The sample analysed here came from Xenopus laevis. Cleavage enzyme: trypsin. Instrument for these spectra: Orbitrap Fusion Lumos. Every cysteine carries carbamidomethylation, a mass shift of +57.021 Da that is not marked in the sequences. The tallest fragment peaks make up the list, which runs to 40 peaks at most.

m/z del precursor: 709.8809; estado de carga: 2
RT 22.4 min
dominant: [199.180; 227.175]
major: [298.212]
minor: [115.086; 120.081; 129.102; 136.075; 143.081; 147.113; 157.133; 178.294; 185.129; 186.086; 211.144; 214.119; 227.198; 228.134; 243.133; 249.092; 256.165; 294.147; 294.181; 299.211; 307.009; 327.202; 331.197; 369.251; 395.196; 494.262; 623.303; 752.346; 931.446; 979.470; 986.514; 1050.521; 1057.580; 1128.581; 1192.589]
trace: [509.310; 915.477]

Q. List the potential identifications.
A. LLAAANLEEVTM(ox)K (confidence 99%)

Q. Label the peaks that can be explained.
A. 147.113: y1; 294.147: y2; 395.196: y3; 494.262: y4; 623.303: y5; 752.346: y6; 979.470: y8; 1050.521: y9; 1192.589: y11; 227.175: b2; 298.212: b3; 369.251: b4; 129.102: y1-H2O; 331.197: y3-CH4SO; 915.477: y8-CH4SO; 986.514: y9-CH4SO; 1128.581: y11-CH4SO; 199.180: a2; 115.086: internal AA-CO; 143.081: internal AA; 157.133: internal LA-CO; 185.129: internal LA; 186.086: internal AN; 214.119: internal AAA; 228.134: internal NL; 243.133: internal LE; 249.092: internal TM(ox); 256.165: internal LAA; 327.202: internal LAAA

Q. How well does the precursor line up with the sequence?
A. Calculated m/z 709.8816 implies an error of -1.0 ppm.

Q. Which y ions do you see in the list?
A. y1, y2, y3, y4, y5, y6, y8, y9 and y11.

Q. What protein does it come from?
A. Protein DEK (dek.L, Q2KHP5), residues 348 to 360.